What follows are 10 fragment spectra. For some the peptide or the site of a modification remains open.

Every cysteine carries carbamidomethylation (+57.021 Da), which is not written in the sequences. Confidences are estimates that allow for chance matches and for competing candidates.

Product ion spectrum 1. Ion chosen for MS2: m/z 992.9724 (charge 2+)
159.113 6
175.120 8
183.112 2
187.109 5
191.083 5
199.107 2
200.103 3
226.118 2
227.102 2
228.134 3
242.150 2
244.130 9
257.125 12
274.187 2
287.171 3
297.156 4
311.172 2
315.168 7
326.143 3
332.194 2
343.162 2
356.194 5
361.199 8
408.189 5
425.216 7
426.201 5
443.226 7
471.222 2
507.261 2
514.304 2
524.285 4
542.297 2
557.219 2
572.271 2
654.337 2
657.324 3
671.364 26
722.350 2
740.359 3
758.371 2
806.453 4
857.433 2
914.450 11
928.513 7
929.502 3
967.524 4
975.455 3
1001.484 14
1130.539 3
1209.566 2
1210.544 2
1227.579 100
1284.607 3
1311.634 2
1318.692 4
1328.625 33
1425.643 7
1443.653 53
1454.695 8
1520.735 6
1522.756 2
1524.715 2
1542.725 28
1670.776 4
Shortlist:
1. SVGAQVDTPESGGEPNVWR - 99%
Peak labels: a2 (159.113); y1 (175.120); b2 (187.109); TP internal (199.107); AQ internal (200.103); b3-H2O (226.118); PE internal (227.102); QV internal (228.134); b3 (244.130); GAQ internal (257.125); a4 (287.171); b4-H2O (297.156); PNV internal (311.172); b4 (315.168); QVD internal (343.162); VGAQ internal (356.194); y2 (361.199); b5-H2O (425.216); b5-NH3 (426.201); b5 (443.226); a6 (514.304); b6-H2O (524.285); b6 (542.297); PESGGE internal (557.219); y5-NH3 (654.337); b7 (657.324); y5 (671.364); b8-H2O (740.359); b8 (758.371); y7 (857.433); y8 (914.450); y9 (1001.484); y11-H2O (1209.566); y11-NH3 (1210.544); y11 (1227.579); y12 (1328.625); y13-H2O (1425.643); y13 (1443.653); y14-H2O (1524.715); y14 (1542.725); y15 (1670.776)

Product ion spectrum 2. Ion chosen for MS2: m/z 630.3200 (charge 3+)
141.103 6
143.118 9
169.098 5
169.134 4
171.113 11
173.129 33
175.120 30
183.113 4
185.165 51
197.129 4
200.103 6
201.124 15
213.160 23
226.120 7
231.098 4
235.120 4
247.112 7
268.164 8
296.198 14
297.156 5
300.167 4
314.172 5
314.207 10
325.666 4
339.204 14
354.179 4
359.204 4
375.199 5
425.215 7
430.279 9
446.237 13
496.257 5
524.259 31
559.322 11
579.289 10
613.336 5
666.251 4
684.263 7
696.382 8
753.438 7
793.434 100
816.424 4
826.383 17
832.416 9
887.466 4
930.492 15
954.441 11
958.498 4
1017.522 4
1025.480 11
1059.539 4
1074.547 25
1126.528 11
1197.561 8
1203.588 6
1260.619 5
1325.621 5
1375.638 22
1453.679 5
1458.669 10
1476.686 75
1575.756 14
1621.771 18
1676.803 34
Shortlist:
1. LVTVTDGEGSHPHLAAER - 99%
Peak labels: VT-CO internal (173.129); y1 (175.120); VT-H2O internal (183.113); a2 (185.165); VT internal (201.124); b2 (213.160); HP internal (235.120); b3-H2O (296.198); b3 (314.207); y3 (375.199); y4 (446.237); y5 (559.322); y6 (696.382); y7 (793.434); y8 (930.492); y9 (1017.522); y10 (1074.547); y11 (1203.588); y12 (1260.619); y13 (1375.638); y14-H2O (1458.669); y14 (1476.686); y15 (1575.756); y16 (1676.803)

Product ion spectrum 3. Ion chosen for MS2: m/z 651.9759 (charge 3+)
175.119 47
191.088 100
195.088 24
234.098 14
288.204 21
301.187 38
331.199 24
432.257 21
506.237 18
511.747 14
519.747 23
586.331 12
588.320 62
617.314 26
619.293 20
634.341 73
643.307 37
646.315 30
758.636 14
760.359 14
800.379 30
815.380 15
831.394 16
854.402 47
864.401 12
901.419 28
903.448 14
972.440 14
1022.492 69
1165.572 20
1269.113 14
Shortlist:
1. GTHHGQAAATPAHATEDGPK - 90%
Peak labels: y3 (301.187); b11-H2O^2 (506.237); y10^2 (511.747); b13^2 (619.293); y6 (646.315); b8 (760.359); b9 (831.394); y8 (854.402); y10 (1022.492)

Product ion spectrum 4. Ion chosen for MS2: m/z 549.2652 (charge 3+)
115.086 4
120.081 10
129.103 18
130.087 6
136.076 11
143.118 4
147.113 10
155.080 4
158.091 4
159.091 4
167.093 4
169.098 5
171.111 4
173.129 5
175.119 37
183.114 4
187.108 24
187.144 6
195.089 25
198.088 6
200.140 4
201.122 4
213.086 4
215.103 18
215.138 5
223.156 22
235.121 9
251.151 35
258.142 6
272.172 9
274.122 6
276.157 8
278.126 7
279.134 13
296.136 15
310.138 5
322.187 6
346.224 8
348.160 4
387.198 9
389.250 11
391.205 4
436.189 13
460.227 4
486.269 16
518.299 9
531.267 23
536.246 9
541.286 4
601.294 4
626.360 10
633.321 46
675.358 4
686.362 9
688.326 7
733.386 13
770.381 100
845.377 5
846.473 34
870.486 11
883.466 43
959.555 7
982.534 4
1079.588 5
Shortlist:
1. HPATEPPDLSDVPDR - 90%
Peak labels: y1-NH3 (158.091); y1 (175.119); b2 (235.121); y3 (387.198); y4 (486.269); b5 (536.246); y5 (601.294); y6 (688.326); b8 (845.377)

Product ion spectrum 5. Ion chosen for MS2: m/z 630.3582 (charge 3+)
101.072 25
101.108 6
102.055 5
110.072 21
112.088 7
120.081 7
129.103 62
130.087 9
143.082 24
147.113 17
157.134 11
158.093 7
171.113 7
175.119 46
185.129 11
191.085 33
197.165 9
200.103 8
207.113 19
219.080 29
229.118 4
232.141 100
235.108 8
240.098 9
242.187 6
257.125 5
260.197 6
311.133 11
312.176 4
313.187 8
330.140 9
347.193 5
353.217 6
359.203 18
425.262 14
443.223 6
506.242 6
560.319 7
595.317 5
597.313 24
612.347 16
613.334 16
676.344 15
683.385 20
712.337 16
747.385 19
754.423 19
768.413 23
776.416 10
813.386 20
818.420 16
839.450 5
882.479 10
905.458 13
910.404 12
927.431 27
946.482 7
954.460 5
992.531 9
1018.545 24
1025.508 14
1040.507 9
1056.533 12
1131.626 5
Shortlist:
1. RQKVIEAAAPAAPAEAAPK - 60%
Peak labels: immonium Q (101.072); immonium K (101.108); immonium E (102.055); immonium R-NH3 (112.088); y1-H2O (129.103); y1-NH3 (130.087); y1 (147.113); y7 (683.385); y8 (754.423); y10-NH3 (905.458)

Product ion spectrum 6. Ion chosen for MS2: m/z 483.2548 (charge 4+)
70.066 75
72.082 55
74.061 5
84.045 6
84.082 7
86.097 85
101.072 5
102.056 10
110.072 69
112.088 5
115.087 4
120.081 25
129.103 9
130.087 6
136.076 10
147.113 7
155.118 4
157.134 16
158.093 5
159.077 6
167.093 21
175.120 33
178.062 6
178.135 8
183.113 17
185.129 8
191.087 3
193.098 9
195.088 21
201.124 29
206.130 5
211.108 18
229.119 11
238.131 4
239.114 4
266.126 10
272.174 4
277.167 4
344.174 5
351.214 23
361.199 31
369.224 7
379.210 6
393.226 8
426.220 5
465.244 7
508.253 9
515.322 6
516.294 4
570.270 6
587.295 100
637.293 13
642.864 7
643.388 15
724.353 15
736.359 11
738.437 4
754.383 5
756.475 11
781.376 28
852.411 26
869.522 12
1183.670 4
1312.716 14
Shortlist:
1. HDVILANGDTVHPVSVEK - 35%
Peak labels: immonium P (70.066); immonium V (72.082); y1^2 (74.061); immonium E-H2O (84.045); immonium K-NH3 (84.082); immonium L/I (86.097); immonium E (102.056); immonium H (110.072); y1-H2O (129.103); y1-NH3 (130.087); y1 (147.113); b4 (465.244)

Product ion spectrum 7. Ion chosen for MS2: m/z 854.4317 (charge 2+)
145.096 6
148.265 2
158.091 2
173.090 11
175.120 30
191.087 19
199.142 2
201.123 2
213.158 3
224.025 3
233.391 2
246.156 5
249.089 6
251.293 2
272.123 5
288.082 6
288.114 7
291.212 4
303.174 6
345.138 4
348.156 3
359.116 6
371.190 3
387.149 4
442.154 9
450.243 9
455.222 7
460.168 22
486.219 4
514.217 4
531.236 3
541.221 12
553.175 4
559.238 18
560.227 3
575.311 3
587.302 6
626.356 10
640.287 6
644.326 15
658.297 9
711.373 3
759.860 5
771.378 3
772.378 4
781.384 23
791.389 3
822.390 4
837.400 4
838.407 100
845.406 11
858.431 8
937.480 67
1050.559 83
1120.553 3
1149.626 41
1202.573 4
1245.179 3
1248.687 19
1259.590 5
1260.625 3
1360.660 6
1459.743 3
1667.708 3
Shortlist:
1. TADGDVVLVGHGHFQR - 99%
Peak labels: a2 (145.096); y1-NH3 (158.091); b2 (173.090); y1 (175.120); VV internal (199.142); VL internal (213.158); GDV internal (272.123); DGD internal (288.082); b3 (288.114); y2 (303.174); b4 (345.138); ADGD internal (359.116); GDVV internal (371.190); DGDV internal (387.149); b5-H2O (442.154); y3 (450.243); b5 (460.168); a6 (531.236); b6-H2O (541.221); b6 (559.238); y10^2 (575.311); y4 (587.302); b7-H2O (640.287); y5 (644.326); b7 (658.297); b8 (771.378); y6 (781.384); y7 (838.407); y8 (937.480); y9 (1050.559); y10 (1149.626); y11 (1248.687)

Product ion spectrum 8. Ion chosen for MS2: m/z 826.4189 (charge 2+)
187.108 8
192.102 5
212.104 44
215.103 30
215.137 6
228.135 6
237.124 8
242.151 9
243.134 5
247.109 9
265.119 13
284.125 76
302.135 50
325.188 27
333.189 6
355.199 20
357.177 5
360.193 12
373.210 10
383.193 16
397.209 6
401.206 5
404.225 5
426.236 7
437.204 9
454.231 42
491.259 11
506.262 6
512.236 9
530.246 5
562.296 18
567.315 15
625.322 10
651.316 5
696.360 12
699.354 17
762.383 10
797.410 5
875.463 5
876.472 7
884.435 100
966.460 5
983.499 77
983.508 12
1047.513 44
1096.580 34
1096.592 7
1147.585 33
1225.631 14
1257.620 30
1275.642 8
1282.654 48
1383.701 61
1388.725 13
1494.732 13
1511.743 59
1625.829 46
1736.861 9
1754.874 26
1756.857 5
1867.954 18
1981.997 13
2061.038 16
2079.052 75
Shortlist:
1. YTLQVGDLHLDYSK - 90%
Peak labels: a2 (237.124); b2-H2O (247.109); b2 (265.119); b3-H2O (360.193); y3 (397.209); b4 (506.262); y4 (512.236); b10-NH3^2 (562.296); y5 (625.322); y6 (762.383); y7 (875.463); y9 (1047.513); y11-NH3 (1257.620)

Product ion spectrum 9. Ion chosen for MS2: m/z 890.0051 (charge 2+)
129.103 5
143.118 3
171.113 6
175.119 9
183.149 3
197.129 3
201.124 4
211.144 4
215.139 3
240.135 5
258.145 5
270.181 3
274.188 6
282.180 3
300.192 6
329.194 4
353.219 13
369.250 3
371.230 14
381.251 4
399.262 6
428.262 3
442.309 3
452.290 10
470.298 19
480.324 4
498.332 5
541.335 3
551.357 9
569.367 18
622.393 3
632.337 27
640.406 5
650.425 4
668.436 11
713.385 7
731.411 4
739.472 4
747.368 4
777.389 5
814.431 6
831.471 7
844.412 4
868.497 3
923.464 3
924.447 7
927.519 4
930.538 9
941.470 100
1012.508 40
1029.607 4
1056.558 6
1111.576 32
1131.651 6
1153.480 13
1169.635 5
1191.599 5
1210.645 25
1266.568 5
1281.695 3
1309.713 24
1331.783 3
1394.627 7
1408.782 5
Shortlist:
1. AVSLVVVVAPPDGATEVR - 99%
Peak labels: a2 (143.118); b2 (171.113); y1 (175.119); SL internal (201.124); b3-H2O (240.135); b3 (258.145); VVA internal (270.181); y2 (274.188); VSL-H2O internal (282.180); VSL internal (300.192); b4-H2O (353.219); VVVA internal (369.250); b4 (371.230); VSLV internal (399.262); b5-H2O (452.290); b5 (470.298); b6-H2O (551.357); b6 (569.367); y6 (632.337); b7-H2O (650.425); b7 (668.436); y7 (747.368); y8 (844.412); y9-H2O (923.464); y9-NH3 (924.447); y9 (941.470); y10 (1012.508); y11 (1111.576); y12 (1210.645); y13 (1309.713); y14 (1408.782)

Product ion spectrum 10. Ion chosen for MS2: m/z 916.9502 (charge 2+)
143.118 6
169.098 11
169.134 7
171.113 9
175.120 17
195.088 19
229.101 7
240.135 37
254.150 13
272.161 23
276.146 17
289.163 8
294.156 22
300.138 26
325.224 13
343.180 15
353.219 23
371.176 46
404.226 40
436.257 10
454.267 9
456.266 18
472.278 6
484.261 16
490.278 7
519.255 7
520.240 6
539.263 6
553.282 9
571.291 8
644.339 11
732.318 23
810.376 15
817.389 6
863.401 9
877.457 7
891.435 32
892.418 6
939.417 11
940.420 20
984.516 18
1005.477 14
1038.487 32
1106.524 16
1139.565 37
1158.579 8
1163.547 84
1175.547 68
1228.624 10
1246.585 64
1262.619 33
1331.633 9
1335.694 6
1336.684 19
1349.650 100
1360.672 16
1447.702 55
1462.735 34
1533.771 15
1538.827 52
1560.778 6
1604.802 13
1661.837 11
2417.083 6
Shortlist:
1. MPAAISVGTNPQFDGTAR - 99%
Peak labels: y1 (175.120); b2 (229.101); PAA internal (240.135); AIS-H2O internal (254.150); AIS internal (272.161); b3 (300.138); a4 (343.180); PAAI internal (353.219); b4 (371.176); y4 (404.226); a5 (456.266); b5 (484.261); y5 (519.255); b6-H2O (553.282); b6 (571.291); y8 (891.435); y9 (1005.477); y10 (1106.524); y11 (1163.547); y12 (1262.619); y13-H2O (1331.633); y13 (1349.650); y14 (1462.735); y15 (1533.771); y16 (1604.802)

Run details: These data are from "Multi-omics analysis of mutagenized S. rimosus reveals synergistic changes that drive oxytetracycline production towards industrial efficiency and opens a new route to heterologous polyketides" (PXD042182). Material from Streptomyces rimosus subsp. rimosus was analysed. The proteins had been digested by trypsin. The spectra were recorded on Q Exactive HF. Charge deconvolution was applied to those fragments whose charge was readable.